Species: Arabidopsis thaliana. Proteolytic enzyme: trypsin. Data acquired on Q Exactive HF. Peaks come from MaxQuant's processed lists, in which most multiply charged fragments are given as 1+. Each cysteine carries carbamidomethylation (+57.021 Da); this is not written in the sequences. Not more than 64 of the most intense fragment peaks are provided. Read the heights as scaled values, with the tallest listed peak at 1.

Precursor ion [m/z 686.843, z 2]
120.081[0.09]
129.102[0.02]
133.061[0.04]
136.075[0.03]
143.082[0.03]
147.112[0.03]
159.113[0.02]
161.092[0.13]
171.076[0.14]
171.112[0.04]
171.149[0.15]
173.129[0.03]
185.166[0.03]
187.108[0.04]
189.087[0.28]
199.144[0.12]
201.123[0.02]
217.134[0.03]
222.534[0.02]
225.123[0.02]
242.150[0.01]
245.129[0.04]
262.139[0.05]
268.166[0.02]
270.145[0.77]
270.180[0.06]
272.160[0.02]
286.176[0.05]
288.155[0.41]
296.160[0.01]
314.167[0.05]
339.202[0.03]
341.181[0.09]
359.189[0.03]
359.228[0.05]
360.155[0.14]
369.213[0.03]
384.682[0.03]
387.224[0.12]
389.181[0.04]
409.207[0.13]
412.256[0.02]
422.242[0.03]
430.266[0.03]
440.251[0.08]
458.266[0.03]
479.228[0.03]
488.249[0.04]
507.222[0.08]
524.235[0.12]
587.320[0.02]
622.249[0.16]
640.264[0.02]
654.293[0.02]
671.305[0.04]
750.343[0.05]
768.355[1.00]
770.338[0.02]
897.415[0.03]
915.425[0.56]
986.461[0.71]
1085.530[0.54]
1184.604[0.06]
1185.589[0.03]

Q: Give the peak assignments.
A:
m/z 147.112: y1 +K
m/z 262.139: y2 +D
m/z 409.207: y3 +F
m/z 524.235: y4 +D
m/z 671.305: y5 +F
m/z 768.355: y6 +P
m/z 384.682: y6^2+
m/z 915.425: y7 +F
m/z 986.461: y8 +A
m/z 1085.530: y9 +V
m/z 1184.604: y10 +V
m/z 189.087: b2 +TS
m/z 288.155: b3 +V
m/z 387.224: b4 +V
m/z 458.266: b5 +A
m/z 129.102: y1-H2O
m/z 750.343: y6-H2O
m/z 897.415: y7-H2O
m/z 171.076: b2-H2O
m/z 270.145: b3-H2O
m/z 369.213: b4-H2O
m/z 440.251: b5-H2O
m/z 587.320: b6-H2O
m/z 161.092: a2
m/z 359.228: a4
m/z 430.266: a5
m/z 159.113: SV-CO internal
m/z 171.112: VA internal
m/z 171.149: VV-CO internal
m/z 187.108: SV internal
m/z 199.144: VV internal
m/z 217.134: FP-CO internal
m/z 245.129: FP internal
m/z 268.166: SVV-H2O internal
m/z 270.180: VVA internal
m/z 286.176: SVV internal
m/z 360.155: PFD internal
m/z 507.222: FPFD internal
m/z 622.249: PFDFD internal
m/z 120.081: F immonium

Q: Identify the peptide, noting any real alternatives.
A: TSVVAFPFDFDK - 99%